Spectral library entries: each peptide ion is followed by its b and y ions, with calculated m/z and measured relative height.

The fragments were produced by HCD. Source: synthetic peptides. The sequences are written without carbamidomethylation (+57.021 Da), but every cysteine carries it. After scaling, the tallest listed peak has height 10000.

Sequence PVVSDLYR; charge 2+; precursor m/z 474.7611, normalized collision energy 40
175.119;10000 y1
197.128;3945 b2
338.182;1902 y2
451.266;2263 y3
653.325;1898 y5
752.394;3936 y6
851.462;1575 y7

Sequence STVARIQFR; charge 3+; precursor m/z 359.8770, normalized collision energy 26
175.119;305 y1
189.087;657 b2
322.187;116 y2
395.738;3762 y6(2+)
445.272;10000 y7(2+)
450.246;167 y3
495.796;2067 y8(2+)
515.294;32 b5
563.330;225 y4

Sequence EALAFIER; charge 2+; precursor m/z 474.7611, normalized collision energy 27
175.119;826 y1
201.087;2429 b2
282.661;462 y4(2+)
304.162;1613 y2
314.171;766 b3
318.179;209 y5(2+)
374.721;408 y6(2+)
385.208;189 b4
410.240;17 y7(2+)
417.246;4517 y3
532.277;44 b5
564.314;10000 y4
635.351;8066 y5
748.435;3250 y6
819.472;362 y7